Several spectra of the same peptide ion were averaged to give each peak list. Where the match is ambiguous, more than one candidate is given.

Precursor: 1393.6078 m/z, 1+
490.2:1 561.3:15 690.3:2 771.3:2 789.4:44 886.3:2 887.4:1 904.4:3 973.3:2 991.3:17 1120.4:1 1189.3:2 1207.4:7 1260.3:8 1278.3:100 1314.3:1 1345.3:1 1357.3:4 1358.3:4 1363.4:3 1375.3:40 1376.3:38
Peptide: DASESDVEASLDR (0.99)
Molecular formula: C54H88N16O27 | Monoisotopic mass: 1392.6005 Da | Protein match: Succinate dehydrogenase flavoprotein subunit (sdhA, P0AC41)
Fragment assignments: {"1278.3": "y_12+", "789.4": "y_7+", "1375.3": "prec-H2O+", "991.3": "b_10+ or y_9+", "561.3": "y_5+", "1260.3": "y_12-H2O+", "1207.4": "y_11+", "973.3": "b_10-H2O+", "886.3": "b_9-H2O+"}

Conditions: Material from Escherichia coli was analysed. Ions fragmented via CID. Low-resolution MS/MS; allow 0.5 m/z on fragment masses.